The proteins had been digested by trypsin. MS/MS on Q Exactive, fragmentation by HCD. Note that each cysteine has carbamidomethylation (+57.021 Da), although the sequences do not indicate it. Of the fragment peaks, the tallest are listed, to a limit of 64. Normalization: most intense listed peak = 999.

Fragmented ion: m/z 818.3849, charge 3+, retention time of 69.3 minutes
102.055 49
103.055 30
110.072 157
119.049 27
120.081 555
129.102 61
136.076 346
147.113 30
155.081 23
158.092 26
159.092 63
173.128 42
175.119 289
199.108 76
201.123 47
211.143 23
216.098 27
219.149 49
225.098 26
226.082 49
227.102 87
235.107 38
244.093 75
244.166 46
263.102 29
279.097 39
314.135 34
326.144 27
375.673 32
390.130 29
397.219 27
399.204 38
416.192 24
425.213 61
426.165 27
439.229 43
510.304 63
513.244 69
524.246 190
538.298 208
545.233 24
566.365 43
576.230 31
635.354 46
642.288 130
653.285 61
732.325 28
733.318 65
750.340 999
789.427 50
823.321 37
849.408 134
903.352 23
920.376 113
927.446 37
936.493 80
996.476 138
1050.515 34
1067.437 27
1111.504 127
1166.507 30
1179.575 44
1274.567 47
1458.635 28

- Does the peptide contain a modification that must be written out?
  No, none to report.

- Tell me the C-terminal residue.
  Arginine (R).

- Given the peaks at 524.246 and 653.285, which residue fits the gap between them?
  Delta = 129.039; match: glutamate (E) (residue mass 129.043).

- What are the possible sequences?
  VTSHLPPGFNEYDFVPESFDR - 99%

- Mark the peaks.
  immonium E (102.055), immonium H (110.072), immonium F (120.081), immonium Y (136.076), int. PG (155.081), y1-NH3+ (158.092), a2+ (173.128), y1+ (175.119), int. PE-CO (199.108), b2+ (201.123), int. LP (211.143), int. NE-CO (216.098), int. SH (225.098), int. NE-H2O (226.082), int. PE (227.102), int. SF (235.107), int. NE (244.093), int. DF (263.102), int. YD (279.097), int. PES (314.135), int. TSH (326.144), y6++ (375.673), a4+ (397.219), int. PPGF (399.204), int. PGFN (416.192), b4+ (425.213), int. YDF (426.165), int. TSHL (439.229), a5+ (510.304), int. PPGFN (513.244), y4+ (524.246), b5+ (538.298), int. PGFNE (545.233), int. PESFD (576.230), b6+ (635.354), int. PPGFNE (642.288), y5+ (653.285), y6-H2O+ (732.325), y6-NH3+ (733.318), y6+ (750.340), b8+ (789.427), y7+ (849.408), b9+ (936.493), y8+ (996.476), y9+ (1111.504), b11+ (1179.575), y10+ (1274.567)